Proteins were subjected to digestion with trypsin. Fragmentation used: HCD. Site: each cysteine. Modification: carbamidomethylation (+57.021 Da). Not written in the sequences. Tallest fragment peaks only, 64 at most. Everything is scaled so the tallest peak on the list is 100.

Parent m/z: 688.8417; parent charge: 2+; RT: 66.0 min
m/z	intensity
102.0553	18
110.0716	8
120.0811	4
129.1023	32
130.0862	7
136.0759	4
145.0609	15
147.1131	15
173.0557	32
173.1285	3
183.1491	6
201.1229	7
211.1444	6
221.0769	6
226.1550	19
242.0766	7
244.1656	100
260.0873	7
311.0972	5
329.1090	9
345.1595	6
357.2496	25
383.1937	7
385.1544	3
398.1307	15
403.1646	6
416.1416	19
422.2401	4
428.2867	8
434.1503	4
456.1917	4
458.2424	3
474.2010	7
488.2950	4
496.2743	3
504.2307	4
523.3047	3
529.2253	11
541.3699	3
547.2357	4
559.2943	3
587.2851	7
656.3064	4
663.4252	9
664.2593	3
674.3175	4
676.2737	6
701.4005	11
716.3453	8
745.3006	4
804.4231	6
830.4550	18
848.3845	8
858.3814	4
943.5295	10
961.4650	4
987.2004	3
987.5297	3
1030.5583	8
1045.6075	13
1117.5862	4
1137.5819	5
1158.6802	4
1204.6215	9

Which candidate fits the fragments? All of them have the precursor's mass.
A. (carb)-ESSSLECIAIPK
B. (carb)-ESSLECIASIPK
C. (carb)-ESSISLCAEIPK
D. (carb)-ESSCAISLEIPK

A - (carb)-ESSSLECIAIPK. Matching b and y ions: 16 for A, 9 for B, 11 for C and 9 for D.

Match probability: 0.99
Peak identities:
- imm E, 102.0553
- y1-H2O, 129.1023
- y1-NH3, 130.0862
- a1, 145.0609
- y1, 147.1131
- b1, 173.0557
- int SL-CO, 173.1285
- int IP-CO, 183.1491
- int SL, 201.1229
- int IP, 211.1444
- y2-H2O, 226.1550
- b2-H2O, 242.0766
- y2, 244.1656
- b2, 260.0873
- b3-H2O, 329.1090
- int CIA, 345.1595
- y3, 357.2496
- int LEC-H2O, 385.1544
- int LEC, 403.1646
- b4-H2O, 416.1416
- y4, 428.2867
- b4, 434.1503
- int CIAI, 458.2424
- int ECIA, 474.2010
- b5-H2O, 529.2253
- y5, 541.3699
- b5, 547.2357
- y10++, 559.2943
- b6, 676.2737
- y6, 701.4005
- y8, 943.5295
- y9, 1030.5583
- y10, 1117.5862
- y11, 1204.6215